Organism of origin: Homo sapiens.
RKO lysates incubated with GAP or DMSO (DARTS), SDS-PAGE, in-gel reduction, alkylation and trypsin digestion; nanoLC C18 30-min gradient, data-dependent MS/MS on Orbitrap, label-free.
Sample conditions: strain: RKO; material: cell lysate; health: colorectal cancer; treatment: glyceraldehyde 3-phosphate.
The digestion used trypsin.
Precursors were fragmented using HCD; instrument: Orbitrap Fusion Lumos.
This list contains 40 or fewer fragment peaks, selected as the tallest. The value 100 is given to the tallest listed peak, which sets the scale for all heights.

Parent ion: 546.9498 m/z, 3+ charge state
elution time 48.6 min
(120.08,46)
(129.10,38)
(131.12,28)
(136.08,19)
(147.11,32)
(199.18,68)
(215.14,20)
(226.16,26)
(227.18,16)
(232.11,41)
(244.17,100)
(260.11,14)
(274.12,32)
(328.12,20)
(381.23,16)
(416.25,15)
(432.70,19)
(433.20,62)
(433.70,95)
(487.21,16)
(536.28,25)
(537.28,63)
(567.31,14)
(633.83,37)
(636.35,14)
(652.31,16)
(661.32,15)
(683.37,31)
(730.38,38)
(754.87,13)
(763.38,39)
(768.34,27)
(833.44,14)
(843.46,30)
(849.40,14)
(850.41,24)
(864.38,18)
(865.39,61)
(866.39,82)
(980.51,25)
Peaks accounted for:
147.11: y1 +K
244.17: y2 +P
381.23: y3 +H
567.31: y4 +W
730.38: y5 +Y
843.46: y6 +L
980.51: y7 +H
633.83: y10^2+ +ANT
683.37: y11^2+ +V
763.38: y12^2+ +C[Carbamidomethyl]
274.12: b2 +IC[Carbamidomethyl]
129.10: y1-18
226.16: y2-18
754.87: y12-17^2+
487.21: int YWH
136.08: immonium Y
Suggested sequence: IC[Carbamidomethyl]VANTHLYWHPK
Estimated confidence: 99%
Mods: carbamidomethylation on C2 | Precursor mass error: +8.5 ppm | Intensity explained: 38% | Backbone bonds with an ion: 10 of 12 | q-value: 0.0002